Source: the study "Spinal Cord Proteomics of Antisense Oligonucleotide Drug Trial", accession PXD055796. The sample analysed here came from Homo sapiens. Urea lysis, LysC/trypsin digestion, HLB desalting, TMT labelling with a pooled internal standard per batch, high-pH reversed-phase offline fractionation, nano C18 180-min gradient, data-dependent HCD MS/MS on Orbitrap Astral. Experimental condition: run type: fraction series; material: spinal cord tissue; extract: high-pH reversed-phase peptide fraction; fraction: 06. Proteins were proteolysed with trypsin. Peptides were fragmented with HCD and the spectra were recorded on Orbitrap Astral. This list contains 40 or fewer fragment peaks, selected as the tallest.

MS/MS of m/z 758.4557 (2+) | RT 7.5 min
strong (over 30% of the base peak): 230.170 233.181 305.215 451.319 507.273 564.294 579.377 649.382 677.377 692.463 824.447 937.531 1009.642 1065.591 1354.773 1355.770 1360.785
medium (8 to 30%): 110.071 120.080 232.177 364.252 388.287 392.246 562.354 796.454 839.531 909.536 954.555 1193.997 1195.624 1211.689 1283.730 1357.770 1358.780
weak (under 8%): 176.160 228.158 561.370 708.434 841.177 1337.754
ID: [TMTpro]-SDGLFLQK[TMTpro]
Confidence in the match: 99%
Could also be: none found
Error: +1.0 ppm | Explained intensity: 65% | Backbone bonds with an ion: 7 of 7 | Order not fixed by the main ion series: none
What each peak is:
451.319  y1
677.377  b4
507.273  b2
824.447  b5
305.215  cleaved tag
692.463  y3
579.377  y2
937.531  b6
1009.642  y6
1065.591  b7
564.294  b3
649.382  a4
796.454  a5
392.246  b1
839.531  y4
120.080  imm. F
909.536  a6
562.354  y2-NH3
364.252  a1
561.370  y2-H2O